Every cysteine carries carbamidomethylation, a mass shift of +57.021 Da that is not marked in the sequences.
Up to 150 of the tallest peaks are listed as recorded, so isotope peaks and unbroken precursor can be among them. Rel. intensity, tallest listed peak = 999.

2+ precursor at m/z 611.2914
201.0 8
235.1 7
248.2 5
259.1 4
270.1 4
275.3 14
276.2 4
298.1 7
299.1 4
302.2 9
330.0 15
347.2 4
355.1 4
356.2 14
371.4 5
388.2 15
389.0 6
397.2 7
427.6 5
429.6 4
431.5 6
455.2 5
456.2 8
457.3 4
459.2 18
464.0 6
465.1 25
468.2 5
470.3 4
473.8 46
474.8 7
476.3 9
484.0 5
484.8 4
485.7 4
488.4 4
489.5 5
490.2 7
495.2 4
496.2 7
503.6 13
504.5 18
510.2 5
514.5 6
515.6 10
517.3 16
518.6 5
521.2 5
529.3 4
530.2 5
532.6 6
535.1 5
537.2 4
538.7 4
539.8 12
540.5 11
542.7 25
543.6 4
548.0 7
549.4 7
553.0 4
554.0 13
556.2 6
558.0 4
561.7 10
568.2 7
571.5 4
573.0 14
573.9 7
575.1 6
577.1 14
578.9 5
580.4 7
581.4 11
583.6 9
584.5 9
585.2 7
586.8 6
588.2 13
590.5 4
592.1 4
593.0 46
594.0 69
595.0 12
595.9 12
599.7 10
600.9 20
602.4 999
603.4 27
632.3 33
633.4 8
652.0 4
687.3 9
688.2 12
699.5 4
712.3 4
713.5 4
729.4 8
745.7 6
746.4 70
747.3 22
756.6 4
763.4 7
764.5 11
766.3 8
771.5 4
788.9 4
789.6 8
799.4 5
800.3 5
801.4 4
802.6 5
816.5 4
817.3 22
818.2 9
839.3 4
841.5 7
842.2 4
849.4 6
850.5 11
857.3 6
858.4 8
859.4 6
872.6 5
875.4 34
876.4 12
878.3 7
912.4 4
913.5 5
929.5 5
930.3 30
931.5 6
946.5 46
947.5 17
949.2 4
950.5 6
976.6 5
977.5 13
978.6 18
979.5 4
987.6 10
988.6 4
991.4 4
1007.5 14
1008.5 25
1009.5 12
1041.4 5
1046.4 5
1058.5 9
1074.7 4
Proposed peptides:
#1 QFAENDELQK	secure, 99%
Formula: C52H80N14O20; Calculated monoisotopic mass: 1220.5673 Da; Precursor error: +0.7 ppm; Share of listed intensity explained: 54%; Cleavages seen: 4 of 9; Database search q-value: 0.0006; Protein match: Alpha-1,4 glucan phosphorylase (KP509_11G073600, A0A8T2TR40); Protein positions: 649-658; Organism: Ceratopteris richardii; Stretches of unproven order: Q1-F2, D6-K10
Peak assignments: y5 = 632.3, y6 = 746.4, y7 = 875.4, y8 = 946.5, y8^2+ = 473.8, b7-17 = 817.3, b8-17 = 930.3, precursor-18^2+ = 602.4, y5 isotope = 633.4, y6 isotope = 747.3, b7-17 isotope = 818.2, y7 isotope = 876.4, y8 isotope = 947.5

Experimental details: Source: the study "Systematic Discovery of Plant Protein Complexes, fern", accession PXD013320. The sample under study is from Ceratopteris richardii. Conditions of this sample: run type: fraction series; material: frond extract; extract: native extract, size exclusion chromatography. Protein digestion was performed with trypsin. Note that the instrument was Orbitrap Fusion. MS2 resolution: low (0.5 m/z tolerance).